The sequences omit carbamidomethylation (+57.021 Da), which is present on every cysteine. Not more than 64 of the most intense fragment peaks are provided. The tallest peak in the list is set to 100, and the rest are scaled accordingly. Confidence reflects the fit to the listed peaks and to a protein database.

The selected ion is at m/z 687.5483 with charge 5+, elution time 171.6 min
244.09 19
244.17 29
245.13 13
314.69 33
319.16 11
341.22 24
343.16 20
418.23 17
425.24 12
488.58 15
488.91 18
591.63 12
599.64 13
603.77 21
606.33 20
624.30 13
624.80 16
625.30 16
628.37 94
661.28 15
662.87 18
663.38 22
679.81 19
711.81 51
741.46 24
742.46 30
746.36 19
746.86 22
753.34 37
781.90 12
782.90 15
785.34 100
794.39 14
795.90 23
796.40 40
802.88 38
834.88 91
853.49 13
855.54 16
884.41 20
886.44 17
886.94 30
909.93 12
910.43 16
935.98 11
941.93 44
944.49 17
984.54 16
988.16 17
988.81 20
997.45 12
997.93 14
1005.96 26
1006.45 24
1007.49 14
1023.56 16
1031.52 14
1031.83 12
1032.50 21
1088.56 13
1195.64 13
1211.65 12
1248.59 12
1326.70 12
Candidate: LNIMTAGSRGPLLVQDVVFTDEM[Oxidation]AHFDRER
Probability correct: 90%
Other candidates: none
Formula: C148H237N43O47S2
Error: +3.9 ppm
Explained intensity: 45%
Cleavages seen: 13 of 29
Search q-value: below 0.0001
Organism: Mus musculus
Observed mass: 3432.705 Da
Peak labels:
341.22  b3
343.16  VQD internal
603.77  y9²⁺
606.33  b12²⁺
661.28  y10²⁺
662.87  b13²⁺
663.38  b13²⁺ M+1
679.81  y11-CH4SO²⁺
711.81  y11²⁺
753.34  y12-CH4SO²⁺
785.34  y12²⁺
802.88  y13-CH4SO²⁺
834.88  y13²⁺
884.41  y14²⁺
909.93  y15-CH4SO²⁺
910.43  y15-CH4SO²⁺ M+1
941.93  y15²⁺
944.49  b9
988.16  y26³⁺
997.45  y16-NH3²⁺
1005.96  y16²⁺
1031.83  y27³⁺
1211.65  b12

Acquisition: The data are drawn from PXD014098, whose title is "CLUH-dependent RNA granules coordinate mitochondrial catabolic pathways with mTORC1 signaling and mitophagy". The sample was obtained from Mus musculus. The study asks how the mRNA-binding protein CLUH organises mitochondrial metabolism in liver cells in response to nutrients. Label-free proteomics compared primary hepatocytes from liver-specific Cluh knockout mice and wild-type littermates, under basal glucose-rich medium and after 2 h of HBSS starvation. The sample: material: primary hepatocytes; genotype: liver-specific Cluh knockout. Protease for the digest: trypsin. Spectra were acquired by HCD fragmentation; the instrument was Q Exactive.